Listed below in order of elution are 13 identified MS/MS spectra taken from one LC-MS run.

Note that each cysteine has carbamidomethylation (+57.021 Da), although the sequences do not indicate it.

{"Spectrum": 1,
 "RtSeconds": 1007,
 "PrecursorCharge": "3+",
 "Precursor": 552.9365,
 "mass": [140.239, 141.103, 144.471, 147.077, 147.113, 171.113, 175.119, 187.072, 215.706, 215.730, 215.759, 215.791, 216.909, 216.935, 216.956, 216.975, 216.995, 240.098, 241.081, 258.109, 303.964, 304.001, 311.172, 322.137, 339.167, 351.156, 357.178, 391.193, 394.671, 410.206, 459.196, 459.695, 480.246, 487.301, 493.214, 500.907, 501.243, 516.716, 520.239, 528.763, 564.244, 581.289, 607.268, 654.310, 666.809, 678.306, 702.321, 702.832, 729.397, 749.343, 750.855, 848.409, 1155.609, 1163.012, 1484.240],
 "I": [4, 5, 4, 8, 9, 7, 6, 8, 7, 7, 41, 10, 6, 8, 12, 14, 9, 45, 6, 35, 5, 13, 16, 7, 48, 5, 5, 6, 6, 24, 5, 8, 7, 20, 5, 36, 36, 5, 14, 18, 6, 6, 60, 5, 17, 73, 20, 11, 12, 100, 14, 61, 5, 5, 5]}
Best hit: GVPAGNSDTEGGQPSRK
Confidence: 90%
Close rivals: n/a
Molecular formula: C66H109N23O27; Matched intensity: 21%; Organism: Bos taurus
Ion assignments: 147.113: y(1) | 487.301: y(4) | 729.397: y(7) | 480.246: y(9)++ | 581.289: y(11)++ | 666.809: y(13)++ | 702.321: y(14)++ | 750.855: y(15)++ | 500.907: y(15)+++ | 528.763: y(10)-H2O++ | 501.243: y(15)+++ iso1
Further peaks fit a co-eluting peptide: EQVAASESER, 2+, precursor 553.26. Ions: 175.119: y(1) | 258.109: b(2) | 357.178: b(3) | 391.193: y(3) | 607.268: y(5) | 678.306: y(6) | 749.343: y(7) | 848.409: y(8)

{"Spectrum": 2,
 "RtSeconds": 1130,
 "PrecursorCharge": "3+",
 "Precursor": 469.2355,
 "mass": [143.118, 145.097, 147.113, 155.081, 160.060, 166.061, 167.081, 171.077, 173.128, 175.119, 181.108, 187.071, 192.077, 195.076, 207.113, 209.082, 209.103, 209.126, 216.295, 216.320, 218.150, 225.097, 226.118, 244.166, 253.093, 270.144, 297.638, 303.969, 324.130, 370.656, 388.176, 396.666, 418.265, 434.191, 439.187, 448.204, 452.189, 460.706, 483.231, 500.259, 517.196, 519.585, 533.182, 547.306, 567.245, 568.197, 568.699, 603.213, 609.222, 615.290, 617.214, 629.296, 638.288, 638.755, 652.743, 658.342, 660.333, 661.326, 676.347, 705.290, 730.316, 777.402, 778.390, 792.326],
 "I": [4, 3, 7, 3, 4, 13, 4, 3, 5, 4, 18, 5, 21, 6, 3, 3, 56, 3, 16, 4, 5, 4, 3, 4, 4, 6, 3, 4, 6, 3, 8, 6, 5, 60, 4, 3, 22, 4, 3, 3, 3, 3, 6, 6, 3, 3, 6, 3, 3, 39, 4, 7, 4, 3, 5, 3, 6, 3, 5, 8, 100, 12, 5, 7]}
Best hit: QRNTETEESLAK
Confidence: 90%
Close rivals: n/a
Molecular formula: C56H96N18O24; Matched intensity: 9%; Organism: Bos taurus
Ion assignments: 147.113: y(1) | 218.150: y(2) | 418.265: y(4) | 547.306: y(5) | 676.347: y(6) | 777.402: y(7) | 500.259: b(4) | 629.296: b(5) | 658.342: y(6)-H2O | 483.231: b(4)-NH3

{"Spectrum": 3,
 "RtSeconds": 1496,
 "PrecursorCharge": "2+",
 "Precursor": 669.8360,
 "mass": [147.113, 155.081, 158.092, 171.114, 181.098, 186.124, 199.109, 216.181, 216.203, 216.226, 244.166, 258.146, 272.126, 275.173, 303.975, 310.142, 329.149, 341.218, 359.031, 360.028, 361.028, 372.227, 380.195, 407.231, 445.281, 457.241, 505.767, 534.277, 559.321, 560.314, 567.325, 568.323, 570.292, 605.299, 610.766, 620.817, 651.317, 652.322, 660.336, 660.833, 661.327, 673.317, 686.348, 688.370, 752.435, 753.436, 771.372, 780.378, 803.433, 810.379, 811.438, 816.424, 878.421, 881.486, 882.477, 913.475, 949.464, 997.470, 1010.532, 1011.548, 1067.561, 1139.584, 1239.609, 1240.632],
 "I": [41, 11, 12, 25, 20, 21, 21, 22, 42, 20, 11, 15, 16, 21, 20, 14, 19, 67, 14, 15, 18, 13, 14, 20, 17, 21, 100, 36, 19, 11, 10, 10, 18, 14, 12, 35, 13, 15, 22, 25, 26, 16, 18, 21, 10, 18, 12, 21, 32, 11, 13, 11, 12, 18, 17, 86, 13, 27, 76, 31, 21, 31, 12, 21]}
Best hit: VGDGPPQENGIQK
Confidence: 99%
Close rivals: n/a
Molecular formula: C56H91N17O21; Matched intensity: 44%; Organism: Bos taurus
Ion assignments: 147.113: y(1) | 275.173: y(2) | 445.281: y(4) | 559.321: y(5) | 688.370: y(6) | 816.424: y(7) | 913.475: y(8) | 457.241: y(8)++ | 1010.532: y(9) | 505.767: y(9)++ | 1067.561: y(10) | 534.277: y(10)++ | 1239.609: y(12) | 272.126: b(3) | 329.149: b(4) | 651.317: b(7) | 258.146: y(2)-NH3 | 660.833: precursor-H2O++ | 661.327: precursor-NH3++ | 155.081: internal-GP | 171.114: internal-GI | 380.195: internal-GPPQ

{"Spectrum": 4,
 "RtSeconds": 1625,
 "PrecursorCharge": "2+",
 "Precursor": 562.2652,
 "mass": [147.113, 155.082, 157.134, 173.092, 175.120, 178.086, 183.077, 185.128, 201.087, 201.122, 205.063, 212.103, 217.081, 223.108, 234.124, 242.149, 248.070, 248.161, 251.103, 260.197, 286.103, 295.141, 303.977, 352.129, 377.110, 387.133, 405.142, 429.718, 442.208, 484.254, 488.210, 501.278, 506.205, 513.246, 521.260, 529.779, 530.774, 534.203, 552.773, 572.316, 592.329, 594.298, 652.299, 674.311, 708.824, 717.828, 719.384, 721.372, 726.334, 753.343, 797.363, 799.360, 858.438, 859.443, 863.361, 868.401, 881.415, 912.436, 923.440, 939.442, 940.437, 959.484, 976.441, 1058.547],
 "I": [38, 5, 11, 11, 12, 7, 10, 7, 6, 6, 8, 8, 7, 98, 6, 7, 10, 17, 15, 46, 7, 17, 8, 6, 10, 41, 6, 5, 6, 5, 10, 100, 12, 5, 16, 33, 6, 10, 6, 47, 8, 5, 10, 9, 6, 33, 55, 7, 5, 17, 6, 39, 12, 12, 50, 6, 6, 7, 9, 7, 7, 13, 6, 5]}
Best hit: EAGM[Oxidation]FAPTQR
Confidence: 99%
Close rivals: n/a
Molecular formula: C47H74N14O16S; Matched intensity: 31%; Organism: Bos taurus
Ion assignments: 175.120: y(1) | 501.278: y(4) | 572.316: y(5) | 719.384: y(6) | 923.440: y(8) | 201.087: b(2) | 405.142: b(4) | 484.254: y(4)-NH3 | 859.443: y(8)-CH4SO | 183.077: b(2)-H2O | 387.133: b(4)-H2O | 534.203: b(5)-H2O | 173.092: a(2)

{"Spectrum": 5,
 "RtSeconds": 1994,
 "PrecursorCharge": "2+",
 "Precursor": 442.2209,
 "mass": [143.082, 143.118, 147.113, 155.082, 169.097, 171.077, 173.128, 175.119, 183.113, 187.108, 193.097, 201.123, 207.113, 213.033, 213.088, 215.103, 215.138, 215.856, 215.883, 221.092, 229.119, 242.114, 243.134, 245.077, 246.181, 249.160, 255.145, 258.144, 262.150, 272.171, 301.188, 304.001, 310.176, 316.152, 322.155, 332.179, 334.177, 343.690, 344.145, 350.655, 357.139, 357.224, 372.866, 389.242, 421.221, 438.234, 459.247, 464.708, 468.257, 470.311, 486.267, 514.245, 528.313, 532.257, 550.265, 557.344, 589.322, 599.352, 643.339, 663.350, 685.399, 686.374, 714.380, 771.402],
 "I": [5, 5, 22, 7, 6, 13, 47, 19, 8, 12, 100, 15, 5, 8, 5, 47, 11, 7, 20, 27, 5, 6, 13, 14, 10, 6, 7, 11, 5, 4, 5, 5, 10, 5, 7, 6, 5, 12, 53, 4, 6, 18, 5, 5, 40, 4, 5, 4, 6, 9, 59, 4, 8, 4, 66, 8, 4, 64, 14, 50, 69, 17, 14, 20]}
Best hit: GYIEVM[Oxidation]R
Confidence: 99%
Close rivals: n/a
Molecular formula: C38H62N10O12S; Matched intensity: 43%; Organism: Bos taurus
Ion assignments: 175.119: y(1) | 322.155: y(2) | 421.221: y(3) | 550.265: y(4) | 663.350: y(5) | 332.179: y(5)++ | 221.092: b(2) | 334.177: b(3) | 357.224: y(3)-CH4SO | 486.267: y(4)-CH4SO | 532.257: y(4)-H2O | 599.352: y(5)-CH4SO | 193.097: a(2)

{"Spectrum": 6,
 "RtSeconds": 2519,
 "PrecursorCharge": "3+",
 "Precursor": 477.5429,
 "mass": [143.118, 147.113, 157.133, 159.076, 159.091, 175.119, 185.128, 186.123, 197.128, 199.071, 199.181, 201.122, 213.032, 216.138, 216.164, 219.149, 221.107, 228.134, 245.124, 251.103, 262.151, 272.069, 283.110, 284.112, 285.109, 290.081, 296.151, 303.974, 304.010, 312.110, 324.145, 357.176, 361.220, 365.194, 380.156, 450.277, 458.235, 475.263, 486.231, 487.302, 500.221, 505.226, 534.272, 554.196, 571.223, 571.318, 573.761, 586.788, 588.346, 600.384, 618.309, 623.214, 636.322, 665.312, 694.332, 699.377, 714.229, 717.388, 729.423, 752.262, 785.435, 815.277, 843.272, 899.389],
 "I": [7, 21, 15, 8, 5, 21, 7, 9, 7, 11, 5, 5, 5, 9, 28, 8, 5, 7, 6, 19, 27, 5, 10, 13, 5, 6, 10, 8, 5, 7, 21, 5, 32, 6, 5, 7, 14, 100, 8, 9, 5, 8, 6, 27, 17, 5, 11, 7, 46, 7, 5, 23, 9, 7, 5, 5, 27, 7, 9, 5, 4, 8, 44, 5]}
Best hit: HWDDCELNVSR
Confidence: 99%
Close rivals: n/a
Molecular formula: C59H87N19O21S; Matched intensity: 53%
Ion assignments: 175.119: y(1) | 262.151: y(2) | 361.220: y(3) | 475.263: y(4) | 588.346: y(5) | 717.388: y(6) | 324.145: b(2) | 554.196: b(4) | 714.229: b(5) | 843.272: b(6) | 245.124: y(2)-NH3 | 458.235: y(4)-NH3 | 571.318: y(5)-NH3 | 699.377: y(6)-H2O | 296.151: a(2) | 815.277: a(6) | 228.134: internal-LN | 272.069: internal-CE-H2O | 290.081: internal-CE | 357.176: internal-ELN | 159.091: Imm-W

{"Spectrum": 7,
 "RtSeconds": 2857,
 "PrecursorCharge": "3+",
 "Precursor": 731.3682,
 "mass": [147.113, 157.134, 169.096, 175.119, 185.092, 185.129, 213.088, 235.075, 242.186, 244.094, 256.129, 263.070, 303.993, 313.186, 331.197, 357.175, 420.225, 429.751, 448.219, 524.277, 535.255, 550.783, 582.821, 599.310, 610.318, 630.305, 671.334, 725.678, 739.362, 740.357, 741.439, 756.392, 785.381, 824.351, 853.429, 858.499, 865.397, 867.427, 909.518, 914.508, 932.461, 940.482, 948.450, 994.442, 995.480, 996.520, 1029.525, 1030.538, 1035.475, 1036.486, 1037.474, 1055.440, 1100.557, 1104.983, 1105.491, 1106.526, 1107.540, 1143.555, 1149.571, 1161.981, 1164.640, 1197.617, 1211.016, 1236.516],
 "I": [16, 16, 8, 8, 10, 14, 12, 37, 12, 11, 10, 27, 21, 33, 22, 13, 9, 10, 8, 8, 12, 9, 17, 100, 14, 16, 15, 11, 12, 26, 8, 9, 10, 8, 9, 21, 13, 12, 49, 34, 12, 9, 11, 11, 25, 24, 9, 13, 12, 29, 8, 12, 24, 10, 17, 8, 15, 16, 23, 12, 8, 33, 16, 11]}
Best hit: VPVGGAEEQQPPAGAEELASQK
Confidence: 90%
Close rivals: n/a
Molecular formula: C93H150N26O35; Matched intensity: 24%; Organism: Bos taurus
Ion assignments: 147.113: y(1) | 932.461: y(9) | 1100.557: y(11) | 550.783: y(11)++ | 1197.617: y(12) | 599.310: y(12)++ | 610.318: b(7) | 739.362: b(8) | 867.427: b(9) | 995.480: b(10)

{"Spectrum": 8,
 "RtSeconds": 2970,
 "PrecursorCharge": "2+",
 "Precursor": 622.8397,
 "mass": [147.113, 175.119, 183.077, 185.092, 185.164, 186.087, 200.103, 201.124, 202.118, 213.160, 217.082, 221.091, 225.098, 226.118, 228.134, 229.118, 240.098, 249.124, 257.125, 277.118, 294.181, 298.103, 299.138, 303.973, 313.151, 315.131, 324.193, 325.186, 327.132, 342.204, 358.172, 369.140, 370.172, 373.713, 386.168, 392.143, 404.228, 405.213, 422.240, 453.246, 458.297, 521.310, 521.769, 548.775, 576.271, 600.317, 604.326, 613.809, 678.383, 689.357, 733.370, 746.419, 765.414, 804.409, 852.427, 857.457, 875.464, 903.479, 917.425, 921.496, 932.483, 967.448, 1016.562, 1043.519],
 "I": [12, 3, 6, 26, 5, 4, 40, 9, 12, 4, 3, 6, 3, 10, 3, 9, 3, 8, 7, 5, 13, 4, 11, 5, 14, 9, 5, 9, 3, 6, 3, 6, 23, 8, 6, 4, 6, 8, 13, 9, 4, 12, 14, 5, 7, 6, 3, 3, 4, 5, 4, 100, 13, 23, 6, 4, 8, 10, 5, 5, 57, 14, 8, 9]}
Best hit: EVLVAESELQK
Confidence: 90%
Close rivals: n/a
Molecular formula: C54H93N13O20; Matched intensity: 13%; Organism: Bos taurus
Ion assignments: 147.113: y(1) | 604.326: y(5) | 733.370: y(6) | 804.409: y(7) | 903.479: y(8) | 1016.562: y(9) | 229.118: b(2) | 342.204: b(3) | 324.193: b(3)-H2O | 201.124: a(2)
Further peaks fit a co-eluting peptide: FEDYLNAESR, 2+, precursor 622.28. Ions: 175.119: y(1) | 277.118: b(2) | 392.143: b(3) | 576.271: y(5) | 689.357: y(6) | 967.448: y(8)

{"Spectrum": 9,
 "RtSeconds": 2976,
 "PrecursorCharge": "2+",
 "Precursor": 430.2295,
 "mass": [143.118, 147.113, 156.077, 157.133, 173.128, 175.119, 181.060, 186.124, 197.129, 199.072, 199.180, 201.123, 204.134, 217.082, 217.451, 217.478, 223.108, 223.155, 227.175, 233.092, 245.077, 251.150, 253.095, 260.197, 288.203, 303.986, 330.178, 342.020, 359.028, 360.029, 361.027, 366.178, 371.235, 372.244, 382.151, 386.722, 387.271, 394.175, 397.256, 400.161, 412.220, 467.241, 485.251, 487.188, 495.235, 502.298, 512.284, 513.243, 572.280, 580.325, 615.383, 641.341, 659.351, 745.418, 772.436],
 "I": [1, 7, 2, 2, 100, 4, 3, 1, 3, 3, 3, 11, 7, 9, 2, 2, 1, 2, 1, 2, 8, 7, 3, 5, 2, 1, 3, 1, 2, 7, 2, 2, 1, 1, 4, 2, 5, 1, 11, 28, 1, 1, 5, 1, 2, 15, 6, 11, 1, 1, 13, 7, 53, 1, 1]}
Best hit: DEIDVLR
Confidence: 90%
Close rivals: n/a
Molecular formula: C36H62N10O14; Matched intensity: 15%
Ion assignments: 175.119: y(1) | 288.203: y(2) | 387.271: y(3) | 502.298: y(4) | 615.383: y(5) | 245.077: b(2) | 217.082: a(2)

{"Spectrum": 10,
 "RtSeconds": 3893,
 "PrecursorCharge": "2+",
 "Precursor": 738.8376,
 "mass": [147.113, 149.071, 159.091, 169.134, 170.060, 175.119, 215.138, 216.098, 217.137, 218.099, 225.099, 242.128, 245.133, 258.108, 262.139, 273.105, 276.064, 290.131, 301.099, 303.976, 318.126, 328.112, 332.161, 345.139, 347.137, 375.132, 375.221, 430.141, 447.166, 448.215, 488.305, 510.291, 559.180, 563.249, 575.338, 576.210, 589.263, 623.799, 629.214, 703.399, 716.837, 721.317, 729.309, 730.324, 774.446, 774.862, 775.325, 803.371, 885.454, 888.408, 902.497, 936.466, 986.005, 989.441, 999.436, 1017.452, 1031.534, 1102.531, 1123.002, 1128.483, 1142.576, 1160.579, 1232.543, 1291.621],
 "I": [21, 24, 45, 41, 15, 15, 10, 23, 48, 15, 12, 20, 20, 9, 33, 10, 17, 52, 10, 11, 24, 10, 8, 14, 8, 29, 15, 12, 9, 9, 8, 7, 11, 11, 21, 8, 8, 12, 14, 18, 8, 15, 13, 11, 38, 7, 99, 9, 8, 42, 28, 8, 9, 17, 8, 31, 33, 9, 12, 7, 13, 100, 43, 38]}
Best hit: CDVLWEDFHQK
Confidence: 90%
Close rivals: n/a
Molecular formula: C66H93N17O20S; Matched intensity: 13%; Organism: Bos taurus
Ion assignments: 147.113: y(1) | 803.371: y(6) | 989.441: y(7) | 1102.531: y(8) | 276.064: b(2) | 375.132: b(3) | 347.137: a(3) | 730.324: precursor-NH3++ | 159.091: Imm-W
Further peaks fit a co-eluting peptide: WMEEQAQSLIDK, 2+, precursor 739.35. Ions: 262.139: y(2) | 318.126: b(2) | 375.221: y(3) | 447.166: b(3) | 488.305: y(4) | 575.338: y(5) | 576.210: b(4) | 703.399: y(6) | 902.497: y(8) | 1031.534: y(9) | 1160.579: y(10) | 1291.621: y(11)

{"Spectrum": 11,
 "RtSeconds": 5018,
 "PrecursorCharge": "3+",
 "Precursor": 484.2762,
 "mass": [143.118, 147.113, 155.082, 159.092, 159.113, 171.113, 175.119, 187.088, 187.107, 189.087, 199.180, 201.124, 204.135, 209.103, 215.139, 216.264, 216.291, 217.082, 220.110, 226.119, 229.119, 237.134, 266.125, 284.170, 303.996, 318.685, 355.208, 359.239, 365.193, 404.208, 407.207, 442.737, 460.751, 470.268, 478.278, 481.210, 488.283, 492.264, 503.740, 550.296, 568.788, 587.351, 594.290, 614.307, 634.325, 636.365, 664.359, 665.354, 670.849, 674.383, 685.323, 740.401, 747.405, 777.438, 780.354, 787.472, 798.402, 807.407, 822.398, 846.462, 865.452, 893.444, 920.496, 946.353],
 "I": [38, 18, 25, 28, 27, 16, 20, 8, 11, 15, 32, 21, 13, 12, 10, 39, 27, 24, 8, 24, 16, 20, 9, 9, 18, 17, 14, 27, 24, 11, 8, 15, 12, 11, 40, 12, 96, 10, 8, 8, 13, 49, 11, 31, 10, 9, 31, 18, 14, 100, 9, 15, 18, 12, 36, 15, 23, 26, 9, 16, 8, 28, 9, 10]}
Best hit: VHQLWLSVEALR
Confidence: 99%
Close rivals: n/a
Molecular formula: C67H107N19O17; Matched intensity: 38%; Organism: Bos taurus
Ion assignments: 175.119: y(1) | 359.239: y(3) | 488.283: y(4) | 587.351: y(5) | 674.383: y(6) | 787.472: y(7) | 237.134: b(2) | 365.193: b(3) | 478.278: b(4) | 664.359: b(5) | 777.438: b(6) | 470.268: y(4)-H2O | 846.462: b(7)-H2O | 636.365: a(5) | 159.092: Imm-W

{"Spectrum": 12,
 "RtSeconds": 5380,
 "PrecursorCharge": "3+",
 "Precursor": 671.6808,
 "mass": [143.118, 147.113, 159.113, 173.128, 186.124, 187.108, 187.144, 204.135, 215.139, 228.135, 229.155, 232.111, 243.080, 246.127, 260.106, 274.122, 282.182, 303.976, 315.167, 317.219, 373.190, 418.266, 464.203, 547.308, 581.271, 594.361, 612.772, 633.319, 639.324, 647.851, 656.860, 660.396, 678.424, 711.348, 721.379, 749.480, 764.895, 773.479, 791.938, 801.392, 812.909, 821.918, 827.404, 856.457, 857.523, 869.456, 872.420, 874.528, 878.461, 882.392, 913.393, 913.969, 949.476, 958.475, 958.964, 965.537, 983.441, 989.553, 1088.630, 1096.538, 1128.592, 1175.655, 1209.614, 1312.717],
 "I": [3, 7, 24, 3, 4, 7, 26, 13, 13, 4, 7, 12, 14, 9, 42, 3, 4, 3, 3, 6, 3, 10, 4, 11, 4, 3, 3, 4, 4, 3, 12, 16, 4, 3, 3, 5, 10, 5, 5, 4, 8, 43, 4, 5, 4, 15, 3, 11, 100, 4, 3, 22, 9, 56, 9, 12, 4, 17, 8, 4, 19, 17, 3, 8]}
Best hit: SVDETLRLVQAFQYTDK
Confidence: 90%
Close rivals: n/a
Molecular formula: C89H141N23O30; Matched intensity: 11%; Organism: Bos taurus
Ion assignments: 147.113: y(1) | 801.392: y(6) | 872.420: y(7) | 791.938: y(13)++ | 856.457: y(14)++ | 913.969: y(15)++ | 187.108: b(2) | 983.441: y(8)-NH3 | 159.113: a(2)
Further peaks fit a co-eluting peptide: VCINSEHSVDTLLETLGK, 3+, precursor 672.34. Ions: 204.135: y(2) | 260.106: b(2) | 317.219: y(3) | 373.190: b(3) | 418.266: y(4) | 547.308: y(5) | 660.396: y(6) | 773.479: y(7) | 874.528: y(8) | 989.553: y(9) | 1088.630: y(10) | 1175.655: y(11) | 1312.717: y(12)

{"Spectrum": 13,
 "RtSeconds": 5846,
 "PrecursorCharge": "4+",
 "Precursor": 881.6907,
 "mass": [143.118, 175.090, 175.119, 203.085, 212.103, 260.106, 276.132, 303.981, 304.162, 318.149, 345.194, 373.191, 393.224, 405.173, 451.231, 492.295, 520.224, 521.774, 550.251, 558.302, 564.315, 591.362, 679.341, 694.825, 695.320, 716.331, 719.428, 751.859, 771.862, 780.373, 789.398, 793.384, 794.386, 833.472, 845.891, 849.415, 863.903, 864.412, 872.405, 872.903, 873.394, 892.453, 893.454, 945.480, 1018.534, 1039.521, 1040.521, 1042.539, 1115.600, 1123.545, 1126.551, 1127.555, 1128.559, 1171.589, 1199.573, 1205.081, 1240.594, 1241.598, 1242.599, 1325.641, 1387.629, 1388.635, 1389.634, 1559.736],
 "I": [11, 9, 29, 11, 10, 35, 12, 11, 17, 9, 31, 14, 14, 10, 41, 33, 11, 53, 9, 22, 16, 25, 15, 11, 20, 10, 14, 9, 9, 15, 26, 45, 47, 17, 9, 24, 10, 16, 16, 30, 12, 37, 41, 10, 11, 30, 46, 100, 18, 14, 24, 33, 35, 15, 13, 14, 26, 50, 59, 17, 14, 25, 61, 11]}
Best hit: FSQM[Oxidation]LHPIFEEASNVIKEEYPNANQVVFAR
Confidence: 90%
Close rivals: n/a
Molecular formula: C159H239N41O48S; Matched intensity: 17%; Organism: Bos taurus
Ion assignments: 175.119: y(1) | 393.224: y(3) | 492.295: y(4) | 591.362: y(5) | 719.428: y(6) | 833.472: y(7) | 1018.534: y(9) | 1115.600: y(10) | 558.302: y(10)++ | 1039.521: y(18)++ | 1123.545: b(19)++ | 1205.081: b(20)++ | 1325.641: y(23)-NH3++
Further peaks fit a co-eluting peptide: ATPTFNYQLYFQEPGVAEAELEK, 3+, precursor 882.44. Ions: 789.398: y(7) | 1042.539: y(10) | 1171.589: y(11) | 1199.573: b(10)

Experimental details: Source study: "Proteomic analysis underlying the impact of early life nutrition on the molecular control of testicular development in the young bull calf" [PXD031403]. Sample source (organism): Bos taurus. Conditions of this sample: material: testes parenchyma. enzyme=trypsin. MS/MS on Q Exactive, fragmentation by HCD.